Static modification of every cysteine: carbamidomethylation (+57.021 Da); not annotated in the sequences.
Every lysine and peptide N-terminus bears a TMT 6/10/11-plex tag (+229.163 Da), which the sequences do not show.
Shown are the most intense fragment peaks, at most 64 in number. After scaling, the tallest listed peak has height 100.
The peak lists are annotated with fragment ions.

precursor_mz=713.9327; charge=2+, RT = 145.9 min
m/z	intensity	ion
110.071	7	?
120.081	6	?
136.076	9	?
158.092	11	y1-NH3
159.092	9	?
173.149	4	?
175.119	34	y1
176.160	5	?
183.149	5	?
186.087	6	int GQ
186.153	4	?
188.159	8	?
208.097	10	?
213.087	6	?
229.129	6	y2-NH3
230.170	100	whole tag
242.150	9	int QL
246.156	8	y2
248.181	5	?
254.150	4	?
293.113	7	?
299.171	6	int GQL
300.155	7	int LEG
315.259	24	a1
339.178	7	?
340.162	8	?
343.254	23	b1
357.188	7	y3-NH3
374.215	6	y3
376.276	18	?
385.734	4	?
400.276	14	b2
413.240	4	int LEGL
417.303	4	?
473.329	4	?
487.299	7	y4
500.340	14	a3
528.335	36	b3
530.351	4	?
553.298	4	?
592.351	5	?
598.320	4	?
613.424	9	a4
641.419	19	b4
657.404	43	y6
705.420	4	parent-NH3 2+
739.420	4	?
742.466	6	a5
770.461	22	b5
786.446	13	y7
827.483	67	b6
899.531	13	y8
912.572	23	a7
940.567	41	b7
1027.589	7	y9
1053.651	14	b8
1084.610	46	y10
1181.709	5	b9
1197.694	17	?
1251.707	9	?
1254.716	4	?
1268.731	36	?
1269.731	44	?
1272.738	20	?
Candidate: LGQLEGLLQAR
Reliability: 0.99
Modifications: only the fixed ones | Elemental formula: C60[13C]4H112N17[15N]O18 | Matched intensity: 70% | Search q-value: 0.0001

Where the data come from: organism=Sus scrofa domesticus. Sample conditions: material: lung tissue; tmt mix: control and hydrogen sulfide inhalation lung samples; fraction: fraction 4. The proteins had been digested by trypsin. Instrument and fragmentation method: Orbitrap Fusion Lumos, HCD.